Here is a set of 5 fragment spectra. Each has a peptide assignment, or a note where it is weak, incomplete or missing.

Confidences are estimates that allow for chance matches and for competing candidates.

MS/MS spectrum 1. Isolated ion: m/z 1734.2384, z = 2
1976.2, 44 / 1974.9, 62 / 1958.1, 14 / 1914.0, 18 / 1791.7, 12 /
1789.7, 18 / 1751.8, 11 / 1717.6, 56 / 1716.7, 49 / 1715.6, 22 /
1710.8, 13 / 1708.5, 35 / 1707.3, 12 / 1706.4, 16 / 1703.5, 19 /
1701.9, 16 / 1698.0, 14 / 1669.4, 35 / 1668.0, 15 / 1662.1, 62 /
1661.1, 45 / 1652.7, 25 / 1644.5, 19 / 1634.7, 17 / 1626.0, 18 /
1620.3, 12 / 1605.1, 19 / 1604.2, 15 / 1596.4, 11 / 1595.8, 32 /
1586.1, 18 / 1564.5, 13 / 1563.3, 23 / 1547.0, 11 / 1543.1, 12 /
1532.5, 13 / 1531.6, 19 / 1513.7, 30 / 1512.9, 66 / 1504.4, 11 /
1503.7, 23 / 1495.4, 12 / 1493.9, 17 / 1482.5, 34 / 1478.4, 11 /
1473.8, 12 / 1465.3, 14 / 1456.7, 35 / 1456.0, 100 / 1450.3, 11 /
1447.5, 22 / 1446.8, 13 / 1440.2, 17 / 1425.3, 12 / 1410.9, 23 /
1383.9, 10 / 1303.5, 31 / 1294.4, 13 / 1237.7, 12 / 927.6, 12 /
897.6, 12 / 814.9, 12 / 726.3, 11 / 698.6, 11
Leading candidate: DNLTLWTSDM[Oxidation]QGDGEEQNKEALQDVEDENQ (0.90)
Chemical formula: C140H215N39O62S; Precursor error: +0.9 ppm; Taxon: Mus musculus
Peak assignments:
726.3 b6-NH3
1303.5 b11-H2O
1456.0 y25^2
1482.5 b26^2
1512.9 y26^2
1531.6 y13
1532.5 y13 iso1
1563.3 y27^2
1604.2 b28^2
1791.7 b16-NH3
1974.9 y17

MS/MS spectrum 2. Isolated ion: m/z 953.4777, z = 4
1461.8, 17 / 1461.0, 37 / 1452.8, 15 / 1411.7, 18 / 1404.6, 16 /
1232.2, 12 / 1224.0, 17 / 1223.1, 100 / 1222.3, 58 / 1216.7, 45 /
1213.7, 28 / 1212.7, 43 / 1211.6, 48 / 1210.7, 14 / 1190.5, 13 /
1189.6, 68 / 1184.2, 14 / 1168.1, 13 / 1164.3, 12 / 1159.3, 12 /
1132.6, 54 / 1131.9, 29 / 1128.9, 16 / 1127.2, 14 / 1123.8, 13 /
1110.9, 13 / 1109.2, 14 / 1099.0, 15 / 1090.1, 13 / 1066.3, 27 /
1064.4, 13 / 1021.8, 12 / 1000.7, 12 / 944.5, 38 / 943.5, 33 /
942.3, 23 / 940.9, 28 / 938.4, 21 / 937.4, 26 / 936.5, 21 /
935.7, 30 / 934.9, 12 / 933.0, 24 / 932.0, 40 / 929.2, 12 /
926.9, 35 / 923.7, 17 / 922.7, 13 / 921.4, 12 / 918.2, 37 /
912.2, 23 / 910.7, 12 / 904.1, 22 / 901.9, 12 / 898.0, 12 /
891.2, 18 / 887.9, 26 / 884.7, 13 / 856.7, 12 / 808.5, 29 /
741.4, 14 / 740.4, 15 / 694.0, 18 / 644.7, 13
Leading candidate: GTGGVDTAAVGGVFDVSNADRLGFSEVELVQM[Oxidation]VVDGVK (0.60) or something unlisted (0.40)
Peak assignments:
943.5 b12
1109.2 y32^3
1132.6 b24^2
1189.6 b14
1190.5 b14 iso1
1461.0 b30^2 or y13

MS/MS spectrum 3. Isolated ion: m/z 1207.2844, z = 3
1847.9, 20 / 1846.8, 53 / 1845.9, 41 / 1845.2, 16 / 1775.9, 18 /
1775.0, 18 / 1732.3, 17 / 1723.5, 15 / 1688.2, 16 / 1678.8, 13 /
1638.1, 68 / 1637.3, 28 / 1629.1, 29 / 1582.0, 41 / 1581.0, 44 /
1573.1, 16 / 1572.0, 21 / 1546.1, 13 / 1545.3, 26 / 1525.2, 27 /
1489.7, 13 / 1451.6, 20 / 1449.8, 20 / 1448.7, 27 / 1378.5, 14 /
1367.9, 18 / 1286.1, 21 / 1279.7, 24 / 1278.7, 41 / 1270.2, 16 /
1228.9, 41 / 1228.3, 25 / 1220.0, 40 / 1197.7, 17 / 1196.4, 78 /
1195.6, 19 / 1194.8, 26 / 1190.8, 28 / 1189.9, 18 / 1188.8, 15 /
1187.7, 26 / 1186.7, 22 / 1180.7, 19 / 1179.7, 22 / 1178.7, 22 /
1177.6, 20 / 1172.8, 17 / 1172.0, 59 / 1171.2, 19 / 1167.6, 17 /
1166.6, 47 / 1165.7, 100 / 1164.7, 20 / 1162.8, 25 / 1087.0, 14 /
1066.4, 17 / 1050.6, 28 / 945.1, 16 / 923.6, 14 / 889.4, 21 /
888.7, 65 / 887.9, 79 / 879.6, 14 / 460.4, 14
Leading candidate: ISATSIFFESM[Oxidation]PYKLNPQTGLIDYDQLALTAR (0.90)
Chemical formula: C164H255N39O51S; Precursor error: +0.9 ppm; Taxon: Mus musculus
Peak assignments:
460.4 y4 or b5
887.9 y16^2
923.6 b16^2
945.1 y17^2
1050.6 y9
1087.0 b19^2
1162.8 b21-H2O^2
1165.7 y10
1166.6 y10 iso1
1172.0 b21^2
1186.7 y21-H2O^2
1228.3 b22^2
1278.7 y11
1279.7 y11 iso1
1286.1 b23^2
1448.7 y13
1449.8 y13 iso1
1545.3 b27^2
1572.0 b28-H2O^2 or y27-H2O^2
1581.0 y27^2 or b28^2
1637.3 b29^2
1688.2 b30^2
1723.5 b31^2
1775.0 y16
1775.9 y16 iso1
1845.9 b16
1846.8 b16 iso1

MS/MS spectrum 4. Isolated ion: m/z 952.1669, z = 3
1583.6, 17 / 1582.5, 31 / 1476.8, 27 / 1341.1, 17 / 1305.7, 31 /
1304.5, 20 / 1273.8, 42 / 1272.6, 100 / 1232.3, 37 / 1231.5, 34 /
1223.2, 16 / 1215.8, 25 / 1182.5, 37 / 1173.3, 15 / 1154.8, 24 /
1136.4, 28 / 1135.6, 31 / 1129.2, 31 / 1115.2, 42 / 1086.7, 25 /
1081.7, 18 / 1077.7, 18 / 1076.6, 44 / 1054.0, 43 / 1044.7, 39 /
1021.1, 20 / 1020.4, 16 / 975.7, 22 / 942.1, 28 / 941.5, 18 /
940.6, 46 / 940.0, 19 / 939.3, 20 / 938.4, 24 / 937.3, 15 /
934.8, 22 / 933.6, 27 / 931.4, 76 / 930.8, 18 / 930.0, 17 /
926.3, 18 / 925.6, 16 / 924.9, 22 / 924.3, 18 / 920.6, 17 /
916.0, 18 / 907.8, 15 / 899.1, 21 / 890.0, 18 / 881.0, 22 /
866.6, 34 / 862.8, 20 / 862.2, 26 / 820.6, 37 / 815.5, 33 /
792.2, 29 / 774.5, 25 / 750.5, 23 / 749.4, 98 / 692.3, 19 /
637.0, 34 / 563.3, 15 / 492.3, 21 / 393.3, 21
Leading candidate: GTGKWTAISALEYGM[Oxidation]PVTLIGEAVFAR (0.99)
Chemical formula: C130H204N32O38S; Precursor error: +1.9 ppm; Taxon: Mus musculus
Peak assignments:
393.3 y3
492.3 y4
563.3 y5
637.0 y12^2
692.3 y6
749.4 y7
750.5 y7 iso1
792.2 b15^2
815.5 b8
820.6 y15^2
890.0 b17^2
931.4 b18-H2O^2
940.6 b18^2
975.7 y9
1020.4 y19^2
1044.7 b20-H2O^2
1054.0 b20^2
1076.6 y10
1077.7 y10 iso1
1086.7 b11
1173.3 b23-H2O^2
1182.5 b23^2
1215.8 b12
1231.5 b24^2
1272.6 y12
1341.1 b26^2
1476.8 y14

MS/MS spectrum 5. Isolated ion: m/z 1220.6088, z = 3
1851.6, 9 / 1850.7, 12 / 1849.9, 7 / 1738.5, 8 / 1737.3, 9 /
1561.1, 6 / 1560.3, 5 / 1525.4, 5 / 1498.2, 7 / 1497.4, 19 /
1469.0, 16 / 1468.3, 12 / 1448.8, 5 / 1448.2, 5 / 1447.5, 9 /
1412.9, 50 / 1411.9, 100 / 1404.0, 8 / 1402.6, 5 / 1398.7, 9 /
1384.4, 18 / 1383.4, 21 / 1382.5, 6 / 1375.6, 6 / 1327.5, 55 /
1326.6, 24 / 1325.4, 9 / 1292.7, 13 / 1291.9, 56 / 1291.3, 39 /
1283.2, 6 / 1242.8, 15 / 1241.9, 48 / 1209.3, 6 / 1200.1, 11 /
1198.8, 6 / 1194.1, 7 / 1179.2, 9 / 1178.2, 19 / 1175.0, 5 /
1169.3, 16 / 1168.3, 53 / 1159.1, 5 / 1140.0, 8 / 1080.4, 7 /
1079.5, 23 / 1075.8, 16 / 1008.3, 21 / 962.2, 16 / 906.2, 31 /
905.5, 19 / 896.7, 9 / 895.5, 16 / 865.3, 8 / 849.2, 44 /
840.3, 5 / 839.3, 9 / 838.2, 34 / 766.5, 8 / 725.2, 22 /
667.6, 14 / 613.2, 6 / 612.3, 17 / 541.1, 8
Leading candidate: [Acetyl]-AQADIALIGLAVM[Oxidation]GQNLILNM[Oxidation]NDHGFVVC[Carbamidomethyl]AFNR (0.99)
Chemical formula: C159H255N45O48S3; Precursor error: -0.3 ppm; Taxon: Mus musculus
Peak assignments:
541.1 b5
612.3 b6
613.2 b6 iso1
725.2 b7
838.2 b8
839.3 b8 iso1
849.2 y14^2
865.3 y7
895.5 b9
896.7 b9 iso1
905.5 y15^2
962.2 y16^2
1008.3 b10
1075.8 y18^2
1079.5 b11
1080.4 b11 iso1
1159.1 y20-H2O^2
1168.3 y20^2
1241.9 y21^2
1291.3 y22^2
1325.4 b13
1326.6 y23^2
1382.5 b14
1383.4 y24^2
1398.7 b26^2
1402.6 y25-H2O^2
1411.9 y25^2
1447.5 b27^2
1468.3 y26^2
1497.4 b28^2
1560.3 y28^2
1850.7 b18
1851.6 b18 iso1

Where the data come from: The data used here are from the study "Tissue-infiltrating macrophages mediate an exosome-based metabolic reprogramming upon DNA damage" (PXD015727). Species of origin: Mus musculus. For digestion, trypsin was used. The peptides were measured on LTQ Orbitrap. Fragments were measured at unit resolution, so match them within 0.5 m/z.